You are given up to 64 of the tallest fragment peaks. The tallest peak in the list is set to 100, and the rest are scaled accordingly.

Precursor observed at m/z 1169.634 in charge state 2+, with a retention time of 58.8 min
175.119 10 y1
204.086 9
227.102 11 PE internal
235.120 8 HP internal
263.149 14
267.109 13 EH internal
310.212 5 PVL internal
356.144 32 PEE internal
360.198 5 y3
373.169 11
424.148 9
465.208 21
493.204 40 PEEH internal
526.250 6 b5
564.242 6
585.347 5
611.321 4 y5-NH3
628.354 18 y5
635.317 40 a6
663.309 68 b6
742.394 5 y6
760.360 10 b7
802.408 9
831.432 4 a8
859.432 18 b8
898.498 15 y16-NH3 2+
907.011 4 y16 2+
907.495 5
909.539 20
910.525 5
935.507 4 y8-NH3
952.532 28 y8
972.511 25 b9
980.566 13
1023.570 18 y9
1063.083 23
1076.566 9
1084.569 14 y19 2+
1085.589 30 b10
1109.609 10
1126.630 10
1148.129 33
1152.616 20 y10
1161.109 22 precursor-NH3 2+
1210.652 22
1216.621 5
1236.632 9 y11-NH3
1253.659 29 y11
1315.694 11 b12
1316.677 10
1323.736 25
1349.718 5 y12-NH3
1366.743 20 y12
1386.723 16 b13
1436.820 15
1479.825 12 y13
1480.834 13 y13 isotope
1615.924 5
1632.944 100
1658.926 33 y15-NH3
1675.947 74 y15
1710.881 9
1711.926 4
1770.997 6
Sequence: VAPEEHPVLLTEAPLNPK(carb)ANR, probability 0.90
Modifications: carbamylation on K18; Theoretical neutral mass: 2337.2441 Da; Intensity explained: 63%; Cleavages seen: 14 of 20; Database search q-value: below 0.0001

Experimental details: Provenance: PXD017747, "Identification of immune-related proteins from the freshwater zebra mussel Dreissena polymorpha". The sample under study is from Dreissena polymorpha. The proteins had been digested by trypsin. Spectrometer: Q Exactive HF.